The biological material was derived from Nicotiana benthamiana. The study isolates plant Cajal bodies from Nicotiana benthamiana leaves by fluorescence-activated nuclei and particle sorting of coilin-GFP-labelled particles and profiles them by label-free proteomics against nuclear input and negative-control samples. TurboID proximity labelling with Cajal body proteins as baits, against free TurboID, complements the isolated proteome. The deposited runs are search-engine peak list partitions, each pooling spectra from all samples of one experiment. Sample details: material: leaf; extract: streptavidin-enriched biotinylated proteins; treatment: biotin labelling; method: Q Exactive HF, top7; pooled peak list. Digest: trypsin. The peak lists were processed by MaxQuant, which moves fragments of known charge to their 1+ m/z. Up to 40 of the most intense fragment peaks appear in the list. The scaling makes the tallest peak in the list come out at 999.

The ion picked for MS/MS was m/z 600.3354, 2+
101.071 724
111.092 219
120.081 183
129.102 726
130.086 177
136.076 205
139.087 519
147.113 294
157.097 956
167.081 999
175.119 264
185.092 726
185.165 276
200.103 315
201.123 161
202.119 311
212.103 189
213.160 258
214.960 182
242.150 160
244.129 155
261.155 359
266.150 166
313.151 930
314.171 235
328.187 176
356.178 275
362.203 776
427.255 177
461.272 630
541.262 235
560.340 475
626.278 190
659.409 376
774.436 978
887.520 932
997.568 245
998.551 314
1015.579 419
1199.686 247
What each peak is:
147.113: y1 +K
261.155: y2 +N
362.203: y3 +T
461.272: y4 +V
560.340: y5 +V
659.409: y6 +V
774.436: y7 +D
887.520: y8 +L
1015.579: y9 +Q
185.092: b2 +[Acetyl]-AA
313.151: b3 +Q
541.262: b5 +LD
129.102: y1-H2O
130.086: y1-NH3
244.129: y2-NH3
997.568: y9-H2O
998.551: y9-NH3
167.081: b2-H2O
157.097: a2
200.103: internal AQ
201.123: internal VT
242.150: internal QL
314.171: internal DVV
328.187: internal LDV
427.255: internal LDVV
101.071: immonium Q
Peptide call: [Acetyl]-AAQLDVVVTNK
Certainty: fairly high
Molecular formula: C52H90N14O18
Theoretical neutral mass: 1198.6558 Da
Explained intensity: 78%
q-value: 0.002